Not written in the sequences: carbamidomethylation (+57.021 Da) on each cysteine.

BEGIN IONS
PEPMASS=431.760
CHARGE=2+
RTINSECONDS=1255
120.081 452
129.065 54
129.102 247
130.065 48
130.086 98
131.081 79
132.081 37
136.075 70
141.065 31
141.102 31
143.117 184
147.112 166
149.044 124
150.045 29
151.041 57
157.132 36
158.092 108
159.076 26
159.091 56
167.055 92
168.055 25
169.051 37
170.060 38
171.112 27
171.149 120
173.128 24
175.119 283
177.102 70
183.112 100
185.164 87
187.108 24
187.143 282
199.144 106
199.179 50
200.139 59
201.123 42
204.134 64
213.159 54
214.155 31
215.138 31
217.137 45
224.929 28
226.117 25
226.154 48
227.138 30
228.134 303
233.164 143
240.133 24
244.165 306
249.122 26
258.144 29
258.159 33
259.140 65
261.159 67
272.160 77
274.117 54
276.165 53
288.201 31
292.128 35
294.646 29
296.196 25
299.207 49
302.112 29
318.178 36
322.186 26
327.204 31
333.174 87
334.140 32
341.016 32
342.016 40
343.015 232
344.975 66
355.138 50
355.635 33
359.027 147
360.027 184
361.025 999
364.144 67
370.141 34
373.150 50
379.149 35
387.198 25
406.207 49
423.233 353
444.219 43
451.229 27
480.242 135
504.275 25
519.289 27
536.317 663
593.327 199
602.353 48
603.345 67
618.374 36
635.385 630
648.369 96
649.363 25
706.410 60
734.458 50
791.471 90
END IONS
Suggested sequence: AGVVLFTR (high, 99%)
Modified residues: none | Calculated mass: 861.5072 Da | Share of listed intensity explained: 33% | Bonds covered: 7 of 7 | Observed mass: 861.505 Da | Residues the ladder does not order: none
Fragment annotation:
536.317: y4
635.385: y5
120.081: imm F
423.233: y3
228.134: b3
175.119: y1
158.092: y1-NH3
791.471: y7
259.140: y2-NH3
200.139: a3
129.065: b2
276.165: y2
734.458: y6
299.207: a4
406.207: y3-NH3
327.204: b4
519.289: y4-NH3

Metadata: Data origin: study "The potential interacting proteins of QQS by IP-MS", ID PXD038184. The sample originates from Arabidopsis thaliana. Experimental condition: material: anthers; time: flower stage 12-15; extract: immunoprecipitate. The digesting enzyme was trypsin. Peptides were fragmented with HCD and the spectra were recorded on LTQ.